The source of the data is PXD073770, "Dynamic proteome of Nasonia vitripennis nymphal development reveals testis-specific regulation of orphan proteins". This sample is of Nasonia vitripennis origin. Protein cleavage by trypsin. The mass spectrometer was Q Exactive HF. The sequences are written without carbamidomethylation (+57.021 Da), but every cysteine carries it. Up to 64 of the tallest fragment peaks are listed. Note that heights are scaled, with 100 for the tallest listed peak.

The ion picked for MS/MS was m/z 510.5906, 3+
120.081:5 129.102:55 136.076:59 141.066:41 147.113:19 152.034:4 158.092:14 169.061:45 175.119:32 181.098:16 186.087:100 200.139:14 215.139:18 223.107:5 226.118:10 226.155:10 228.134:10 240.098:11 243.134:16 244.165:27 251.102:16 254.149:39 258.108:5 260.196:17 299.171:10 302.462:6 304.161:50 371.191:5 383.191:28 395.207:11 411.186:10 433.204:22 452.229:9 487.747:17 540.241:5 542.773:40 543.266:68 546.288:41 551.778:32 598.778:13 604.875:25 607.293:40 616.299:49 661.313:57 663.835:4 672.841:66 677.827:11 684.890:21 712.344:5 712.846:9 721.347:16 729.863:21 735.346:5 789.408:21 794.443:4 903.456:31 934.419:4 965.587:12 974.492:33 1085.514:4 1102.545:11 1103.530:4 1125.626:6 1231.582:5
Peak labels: 175.119 is y1 +R, 304.161 is y2 +E, 433.204 is y3 +E, 546.288 is y4 +L, 661.313 is y5 +D, 789.408 is y6 +K, 395.207 is y6^2+, 903.456 is y7 +N, 452.229 is y7^2+, 974.492 is y8 +A, 487.747 is y8^2+, 1102.545 is y9 +Q, 551.778 is y9^2+, 1231.582 is y10 +E, 616.299 is y10^2+, 672.841 is y11^2+ +L, 729.863 is y12^2+ +N, 186.087 is b2 +AN, 299.171 is b3 +L, 1085.514 is y9-17, 542.773 is y9-18^2+, 543.266 is y9-17^2+, 607.293 is y10-18^2+, 663.835 is y11-18^2+, 721.347 is y12-17^2+, 169.061 is b2-17, 411.186 is b4-17, 158.092 is a2, 200.139 is internal NL-28, 215.139 is internal LE-28, 228.134 is internal NL, 240.098 is internal EQ-18, 243.134 is internal LE, 258.108 is internal EQ, 371.191 is internal LEQ
Candidates, best first: {"ANLEQANKDLEER": 0.99}
Elemental formula: C62H104N20O25 | Calculated monoisotopic mass: 1528.7481 Da | Precursor error: +1.2 ppm | Intensity explained: 66% | Cleavages seen: 12 of 12 | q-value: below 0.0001 | Taxon: Nasonia vitripennis | Observed mass: 1528.750 Da